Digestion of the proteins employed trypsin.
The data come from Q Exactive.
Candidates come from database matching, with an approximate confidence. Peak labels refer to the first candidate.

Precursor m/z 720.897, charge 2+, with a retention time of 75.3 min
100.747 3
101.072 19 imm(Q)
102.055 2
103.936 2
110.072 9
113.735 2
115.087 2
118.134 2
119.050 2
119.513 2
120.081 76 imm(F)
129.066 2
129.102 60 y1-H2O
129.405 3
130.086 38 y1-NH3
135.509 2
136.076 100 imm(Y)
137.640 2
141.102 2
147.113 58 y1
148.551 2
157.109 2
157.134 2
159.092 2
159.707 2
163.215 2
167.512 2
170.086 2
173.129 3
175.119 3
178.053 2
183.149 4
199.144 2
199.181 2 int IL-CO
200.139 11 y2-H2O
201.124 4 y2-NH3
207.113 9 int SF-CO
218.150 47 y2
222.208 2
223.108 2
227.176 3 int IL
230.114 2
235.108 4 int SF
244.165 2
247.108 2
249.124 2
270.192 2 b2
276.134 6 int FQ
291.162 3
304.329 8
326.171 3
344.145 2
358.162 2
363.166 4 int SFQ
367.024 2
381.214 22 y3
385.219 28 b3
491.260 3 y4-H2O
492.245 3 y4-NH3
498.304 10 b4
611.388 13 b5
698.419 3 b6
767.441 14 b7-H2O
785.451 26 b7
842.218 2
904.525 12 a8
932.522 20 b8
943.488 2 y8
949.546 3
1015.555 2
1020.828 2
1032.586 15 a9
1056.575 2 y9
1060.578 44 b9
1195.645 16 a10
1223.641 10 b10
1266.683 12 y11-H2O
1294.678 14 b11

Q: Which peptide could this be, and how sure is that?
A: RLDILSSFQYAK
How sure: very strong

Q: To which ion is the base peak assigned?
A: m/z 136.076 = imm(Y); the immonium ion of tyrosine.

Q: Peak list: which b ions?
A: b2, b3, b4, b5, b6, b7, b8, b9, b10 and b11.

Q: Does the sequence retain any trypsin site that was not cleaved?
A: Yes; the enzyme missed 1, after R1.